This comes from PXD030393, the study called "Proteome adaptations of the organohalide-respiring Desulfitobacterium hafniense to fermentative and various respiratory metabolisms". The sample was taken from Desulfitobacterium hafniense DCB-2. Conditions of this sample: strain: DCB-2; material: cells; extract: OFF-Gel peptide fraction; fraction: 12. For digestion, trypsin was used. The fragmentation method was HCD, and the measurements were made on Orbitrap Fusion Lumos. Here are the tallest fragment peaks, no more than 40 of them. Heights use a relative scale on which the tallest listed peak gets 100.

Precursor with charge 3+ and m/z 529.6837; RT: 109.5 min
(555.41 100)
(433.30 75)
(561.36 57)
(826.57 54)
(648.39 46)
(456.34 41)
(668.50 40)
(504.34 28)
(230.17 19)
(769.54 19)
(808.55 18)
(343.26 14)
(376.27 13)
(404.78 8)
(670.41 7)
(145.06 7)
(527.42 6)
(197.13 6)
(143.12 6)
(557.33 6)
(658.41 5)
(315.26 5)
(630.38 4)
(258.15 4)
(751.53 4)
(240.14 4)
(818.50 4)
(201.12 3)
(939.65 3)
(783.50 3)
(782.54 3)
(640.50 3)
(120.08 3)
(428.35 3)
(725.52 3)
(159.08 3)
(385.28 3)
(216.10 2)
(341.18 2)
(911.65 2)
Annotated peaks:
433.30: y(2)
504.34: y(3)
561.36: y(4)
648.39: y(5)
818.50: y(7)
343.26: b(1)
456.34: b(2)
555.41: b(3)
668.50: b(4)
769.54: b(5)
826.57: b(6)
939.65: b(7)
630.38: y(5)-H2O
751.53: b(5)-H2O
808.55: b(6)-H2O
315.26: a(1)
428.35: a(2)
527.42: a(3)
640.50: a(4)
911.65: a(7)
145.06: int. SG
159.08: int. TG
201.12: int. LS
216.10: int. SGA
240.14: int. GLS-H2O
258.15: int. GLS
230.17: intact tag
Top hit: (+229.16)-LLVITGLSGAGK(+229.16)
Probability correct: 99%
Lower-ranked matches: none close
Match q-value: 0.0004
From protein: Nucleotide-binding protein Dhaf_4722 (Dhaf_4722, B8FYW5)
Stretches of unproven order: G11-K12
Further peaks fit a co-eluting peptide: (+229.16)-NVNLIFPGQK(+229.16), 3+, precursor 530.00. Ions: b(3) 557.33, y(4) 658.41, b(4) 670.41, b(5) 783.50